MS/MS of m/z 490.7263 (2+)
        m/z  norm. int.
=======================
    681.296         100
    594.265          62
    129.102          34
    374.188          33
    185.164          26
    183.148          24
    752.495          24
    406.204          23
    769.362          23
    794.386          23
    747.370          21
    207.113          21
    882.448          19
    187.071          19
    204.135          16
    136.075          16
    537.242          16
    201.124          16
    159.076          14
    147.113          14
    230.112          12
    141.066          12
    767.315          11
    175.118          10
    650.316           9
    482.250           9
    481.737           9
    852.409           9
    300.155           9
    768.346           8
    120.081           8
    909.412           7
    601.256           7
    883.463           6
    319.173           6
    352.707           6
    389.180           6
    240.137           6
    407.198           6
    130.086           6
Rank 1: ADLSGMSGSR
Assignment confidence: 99%
PTMs: none; Elemental formula: C37H65N13O16S; Theoretical neutral mass: 979.4393 Da; Share of listed intensity explained: 44%; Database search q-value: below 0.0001; Protein match: Leukocyte elastase inhibitor (Serpinb1, G3GWX6); Stretches of unproven order: G8-S9
Fragment matches:
175.118  y1
319.173  y3
406.204  y4
537.242  y5
594.265  y6
681.296  y7
794.386  y8
909.412  y9
187.071  b2
300.155  b3
389.180  y4-NH3
159.076  a2
201.124  int(LS)

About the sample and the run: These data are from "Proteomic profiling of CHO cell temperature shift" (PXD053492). Organism of origin: Cricetulus griseus. Recorded for this sample: strain: CHO-K1 (monoclonal antibody producing); material: cells; medium: SFM-II; treatment: 37 °C (no shift). The digesting enzyme was trypsin. Mass spectrometer Orbitrap Eclipse, fragmentation HCD.